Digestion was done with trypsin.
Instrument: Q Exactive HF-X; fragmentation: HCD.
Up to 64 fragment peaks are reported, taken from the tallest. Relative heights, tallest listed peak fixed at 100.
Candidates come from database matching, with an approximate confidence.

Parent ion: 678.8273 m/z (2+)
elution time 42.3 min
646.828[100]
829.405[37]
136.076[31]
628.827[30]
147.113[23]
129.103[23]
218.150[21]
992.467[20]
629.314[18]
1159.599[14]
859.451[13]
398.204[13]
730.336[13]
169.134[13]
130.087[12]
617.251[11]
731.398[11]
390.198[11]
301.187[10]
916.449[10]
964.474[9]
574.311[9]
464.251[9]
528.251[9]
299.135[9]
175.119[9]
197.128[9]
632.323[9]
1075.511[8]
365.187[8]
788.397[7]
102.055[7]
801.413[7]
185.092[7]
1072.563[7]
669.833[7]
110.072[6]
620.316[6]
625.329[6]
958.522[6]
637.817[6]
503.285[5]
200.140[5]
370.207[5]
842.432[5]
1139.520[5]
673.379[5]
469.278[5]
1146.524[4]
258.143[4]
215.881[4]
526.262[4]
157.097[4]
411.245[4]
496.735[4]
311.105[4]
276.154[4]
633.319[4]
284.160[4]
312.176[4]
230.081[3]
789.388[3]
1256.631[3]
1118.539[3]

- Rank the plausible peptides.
    [Acetyl]-TSRDDLVYM[Oxidation]AK (prob. 99%)

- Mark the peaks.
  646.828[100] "p-CH4SO 2+"
829.405[37] "b7"
136.076[31] "Y immonium"
628.827[30] "?"
147.113[23] "y1"
129.103[23] "y1-H2O"
218.150[21] "y2"
992.467[20] "b8"
629.314[18] "?"
1159.599[14] "?"
859.451[13] "?"
398.204[13] "?"
730.336[13] "b6"
169.134[13] "?"
130.087[12] "y1-NH3"
617.251[11] "b5"
731.398[11] "?"
390.198[11] "?"
301.187[10] "y3-CH4SO"
916.449[10] "?"
964.474[9] "a8"
574.311[9] "?"
464.251[9] "y4-CH4SO"
528.251[9] "y4"
299.135[9] "?"
175.119[9] "?"
197.128[9] "?"
632.323[9] "?"
1075.511[8] "b9-CH4SO"
365.187[8] "y3"
788.397[7] "?"
102.055[7] "?"
801.413[7] "a7"
185.092[7] "?"
1072.563[7] "?"
669.833[7] "p-H2O 2+"
110.072[6] "?"
620.316[6] "?"
625.329[6] "?"
958.522[6] "?"
637.817[6] "?"
503.285[5] "?"
200.140[5] "y2-H2O"
370.207[5] "?"
842.432[5] "?"
1139.520[5] "b9"
673.379[5] "?"
469.278[5] "?"
1146.524[4] "?"
258.143[4] "?"
215.881[4] "?"
526.262[4] "?"
157.097[4] "?"
411.245[4] "?"
496.735[4] "b8 2+"
311.105[4] "?"
276.154[4] "?"
633.319[4] "?"
284.160[4] "?"
312.176[4] "?"
230.081[3] "?"
789.388[3] "?"
1256.631[3] "?"
1118.539[3] "?"

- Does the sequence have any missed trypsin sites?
  The enzyme failed to cut after R3, giving a count of 1.